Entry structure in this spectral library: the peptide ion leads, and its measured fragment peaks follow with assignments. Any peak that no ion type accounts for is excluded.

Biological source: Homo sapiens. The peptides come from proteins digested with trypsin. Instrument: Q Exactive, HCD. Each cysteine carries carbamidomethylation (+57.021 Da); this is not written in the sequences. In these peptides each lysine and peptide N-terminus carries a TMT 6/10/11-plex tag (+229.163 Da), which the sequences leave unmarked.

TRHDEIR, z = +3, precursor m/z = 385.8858
669.336(128) (y5)
532.271(623) (y4)
470.292(309) (b2-NH3)
434.728(468) (b5(2+))
417.246(466) (y3)
399.234(87) (y3-H2O)
380.209(255) (p-NH3(3+))
370.206(999) (b4(2+))
361.692(117) (b4-NH3(2+))
335.170(113) (y5(2+))
331.218(93) (b1)
304.179(130) (b3-NH3(2+))
288.203(973) (y2)
271.176(84) (y2-NH3)
244.162(262) (b2(2+))
230.170(326) (tag ion)
175.119(853) (y1)
158.092(157) (y1-NH3)
How sure: 99%

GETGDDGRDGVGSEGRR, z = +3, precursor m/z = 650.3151
804.358(619) (b6)
781.345(75) (b14(2+))
767.348(58) (y15(2+))
689.332(390) (b5)
644.976(462) (p-NH3(3+) isotope)
644.639(342) (p-NH3(3+))
644.313(77) (p-H2O(3+))
622.292(71) (y12-NH3(2+))
621.799(141) (y12-H2O(2+))
574.304(150) (b4)
573.292(202) (y11(2+))
566.757(83) (b9(2+))
564.778(380) (y11-NH3(2+))
564.286(88) (y11-H2O(2+))
517.282(153) (b3)
416.234(92) (b2)
409.217(166) (y8(2+))
388.240(55) (y3)
287.191(61) (b1)
230.170(251) (tag ion)
175.119(999) (y1)
158.092(81) (y1-NH3)
157.108(58) (y1-H2O)
How sure: 99%

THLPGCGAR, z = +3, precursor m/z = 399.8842
617.283(721) (y6)
600.256(110) (y6-NH3)
581.362(85) (b3)
553.366(63) (a3)
520.230(704) (y5)
503.203(62) (y5-NH3)
468.277(999) (b2)
463.209(164) (y4)
450.267(170) (b2-H2O)
440.282(346) (a2)
331.218(585) (b1)
315.113(77) (internal-PGC)
309.145(206) (y6(2+))
303.223(139) (a1)
303.178(112) (y3)
289.097(60) (internal-CGA)
286.151(84) (y3-NH3)
234.642(100) (b2(2+))
230.170(527) (tag ion)
175.119(297) (y1)
158.092(91) (y1-NH3)
155.082(68) (internal-PG)
How sure: 99%

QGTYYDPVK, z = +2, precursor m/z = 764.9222
1171.608(60) (y8)
1153.575(54) (b8)
957.450(617) (b6)
842.422(64) (b5)
687.418(37) (y4)
679.358(129) (b4)
651.366(71) (a4)
572.396(999) (y3)
516.297(146) (b3)
488.301(36) (a3)
475.342(60) (y2)
415.249(63) (b2)
376.275(531) (y1)
358.228(173) (b1)
330.233(133) (a1)
230.170(653) (tag ion)
136.076(37) (Y immonium)
How sure: 99%

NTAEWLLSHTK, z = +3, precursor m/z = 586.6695
1057.588(64) (b7)
944.503(282) (b6)
927.577(41) (y6)
831.419(624) (b5)
814.495(149) (y5)
803.424(177) (a5)
701.415(346) (y4)
683.403(66) (y4-H2O)
645.340(999) (b4)
617.347(116) (a4)
614.381(189) (y3)
596.371(48) (y3-H2O)
516.298(171) (b3)
477.323(654) (y2)
459.312(81) (y2-H2O)
445.261(115) (b2)
376.275(599) (y1)
344.213(70) (b1)
342.206(72) (y4-H2O(2+))
307.695(135) (y3(2+))
298.690(149) (y3-H2O(2+))
239.114(41) (internal-HT)
230.170(371) (tag ion)
225.098(150) (internal-SH)
159.092(488) (W immonium)
How sure: 99%